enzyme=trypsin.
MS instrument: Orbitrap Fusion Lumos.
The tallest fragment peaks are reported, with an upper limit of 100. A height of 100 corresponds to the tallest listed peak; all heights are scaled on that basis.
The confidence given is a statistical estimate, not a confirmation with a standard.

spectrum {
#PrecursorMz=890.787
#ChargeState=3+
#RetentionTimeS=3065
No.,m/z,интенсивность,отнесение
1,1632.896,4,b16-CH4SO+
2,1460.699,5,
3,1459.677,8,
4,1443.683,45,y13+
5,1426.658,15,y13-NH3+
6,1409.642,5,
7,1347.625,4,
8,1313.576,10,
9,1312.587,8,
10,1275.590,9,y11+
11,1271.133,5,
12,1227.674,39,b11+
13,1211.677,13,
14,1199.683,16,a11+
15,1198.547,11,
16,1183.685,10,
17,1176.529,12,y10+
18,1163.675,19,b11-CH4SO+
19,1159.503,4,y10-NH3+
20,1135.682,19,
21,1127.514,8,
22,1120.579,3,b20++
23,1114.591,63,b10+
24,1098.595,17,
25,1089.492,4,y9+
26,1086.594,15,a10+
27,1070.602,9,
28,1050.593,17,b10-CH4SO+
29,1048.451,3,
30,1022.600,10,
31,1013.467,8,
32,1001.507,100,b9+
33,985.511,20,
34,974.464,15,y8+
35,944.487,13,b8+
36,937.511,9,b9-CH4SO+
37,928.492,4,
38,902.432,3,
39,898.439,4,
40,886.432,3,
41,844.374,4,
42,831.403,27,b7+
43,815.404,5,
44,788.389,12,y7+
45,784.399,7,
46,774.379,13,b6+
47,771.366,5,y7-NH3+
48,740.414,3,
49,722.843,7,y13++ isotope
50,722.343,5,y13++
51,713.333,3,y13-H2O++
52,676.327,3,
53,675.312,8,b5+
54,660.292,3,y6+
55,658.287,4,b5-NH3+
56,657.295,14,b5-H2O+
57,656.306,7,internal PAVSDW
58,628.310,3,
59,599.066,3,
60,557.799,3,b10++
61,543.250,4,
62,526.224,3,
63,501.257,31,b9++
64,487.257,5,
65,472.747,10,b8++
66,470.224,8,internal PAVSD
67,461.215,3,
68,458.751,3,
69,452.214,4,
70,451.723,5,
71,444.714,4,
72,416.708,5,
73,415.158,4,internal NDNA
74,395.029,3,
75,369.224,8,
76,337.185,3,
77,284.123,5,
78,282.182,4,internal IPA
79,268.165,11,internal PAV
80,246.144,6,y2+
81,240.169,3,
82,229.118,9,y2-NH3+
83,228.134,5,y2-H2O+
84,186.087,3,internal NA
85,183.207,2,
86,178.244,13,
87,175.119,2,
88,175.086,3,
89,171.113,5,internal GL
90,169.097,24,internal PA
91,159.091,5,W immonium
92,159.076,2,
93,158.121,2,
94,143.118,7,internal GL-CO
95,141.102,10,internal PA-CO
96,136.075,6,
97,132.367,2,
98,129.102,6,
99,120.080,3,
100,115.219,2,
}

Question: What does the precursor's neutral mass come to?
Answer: Neutral mass: 2669.339 Da; formula: (m/z − 1.00728) × 3.

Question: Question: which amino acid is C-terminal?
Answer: It is leucine or isoleucine (L/I).

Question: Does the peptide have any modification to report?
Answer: The answer is yes: oxidation on M1.

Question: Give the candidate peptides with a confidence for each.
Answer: M(ox)REEIVGLGIIPAVSDWKNDNANL [very strong, 99%]